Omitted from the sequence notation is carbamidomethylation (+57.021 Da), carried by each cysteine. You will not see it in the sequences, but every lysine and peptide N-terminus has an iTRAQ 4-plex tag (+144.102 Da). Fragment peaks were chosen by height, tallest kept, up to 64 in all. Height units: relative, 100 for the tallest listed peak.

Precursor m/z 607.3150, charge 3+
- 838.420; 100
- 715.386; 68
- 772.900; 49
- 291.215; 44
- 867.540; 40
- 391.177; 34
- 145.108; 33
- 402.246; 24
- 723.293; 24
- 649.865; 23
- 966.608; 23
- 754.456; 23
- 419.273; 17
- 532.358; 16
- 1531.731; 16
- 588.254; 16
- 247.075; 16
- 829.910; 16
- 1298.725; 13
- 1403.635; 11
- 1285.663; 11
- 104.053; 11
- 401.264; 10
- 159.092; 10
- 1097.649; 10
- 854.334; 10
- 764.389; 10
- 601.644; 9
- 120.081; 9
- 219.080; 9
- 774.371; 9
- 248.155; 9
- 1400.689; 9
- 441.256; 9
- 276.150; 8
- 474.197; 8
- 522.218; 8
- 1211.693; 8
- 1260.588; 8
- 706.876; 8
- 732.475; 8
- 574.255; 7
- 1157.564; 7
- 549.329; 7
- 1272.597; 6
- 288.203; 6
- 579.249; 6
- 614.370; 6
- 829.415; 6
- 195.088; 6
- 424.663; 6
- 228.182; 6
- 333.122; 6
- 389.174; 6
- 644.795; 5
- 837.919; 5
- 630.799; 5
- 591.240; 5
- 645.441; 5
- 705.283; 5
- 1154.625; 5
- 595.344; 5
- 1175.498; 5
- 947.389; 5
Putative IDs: none found

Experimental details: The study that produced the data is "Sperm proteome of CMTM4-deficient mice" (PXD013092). Species: Mus musculus. Recorded for this sample: material: sperm; itraq mix: Cmtm4 knockout and wild type. Protein digestion was performed with trypsin. Spectrometer: Q Exactive.